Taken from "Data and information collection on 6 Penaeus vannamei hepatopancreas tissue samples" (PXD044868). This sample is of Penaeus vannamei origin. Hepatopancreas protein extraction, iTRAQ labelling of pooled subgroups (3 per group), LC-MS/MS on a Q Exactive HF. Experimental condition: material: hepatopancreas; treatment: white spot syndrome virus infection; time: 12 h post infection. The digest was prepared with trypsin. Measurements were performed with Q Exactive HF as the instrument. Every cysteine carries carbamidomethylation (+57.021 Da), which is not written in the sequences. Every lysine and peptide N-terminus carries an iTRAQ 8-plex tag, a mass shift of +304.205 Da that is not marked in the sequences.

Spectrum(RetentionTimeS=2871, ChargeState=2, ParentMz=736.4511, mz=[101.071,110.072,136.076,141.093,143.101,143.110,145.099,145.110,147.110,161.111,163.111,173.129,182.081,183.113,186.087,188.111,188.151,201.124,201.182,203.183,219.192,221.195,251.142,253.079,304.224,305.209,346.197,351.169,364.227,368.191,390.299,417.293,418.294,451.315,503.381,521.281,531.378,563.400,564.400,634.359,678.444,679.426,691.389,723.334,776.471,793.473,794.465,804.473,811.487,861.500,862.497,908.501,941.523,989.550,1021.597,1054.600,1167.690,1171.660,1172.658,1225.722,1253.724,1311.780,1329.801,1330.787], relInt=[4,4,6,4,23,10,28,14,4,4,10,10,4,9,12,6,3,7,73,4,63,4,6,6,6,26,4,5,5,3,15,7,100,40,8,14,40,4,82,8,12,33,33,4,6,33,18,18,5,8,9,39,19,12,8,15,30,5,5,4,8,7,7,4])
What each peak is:
tag ion	305.209
a1	390.299
b1	418.294
y1	451.315
a2	503.381
b2	531.378
y2	564.400
b3	678.444
y3	679.426
b4	793.473
b5	908.501
y5	941.523
y6	1054.600
Top hit: LLFDDIK (prob. 0.40); or LLDFDIK (prob. 0.35)
The order of two neighbouring residues is in doubt.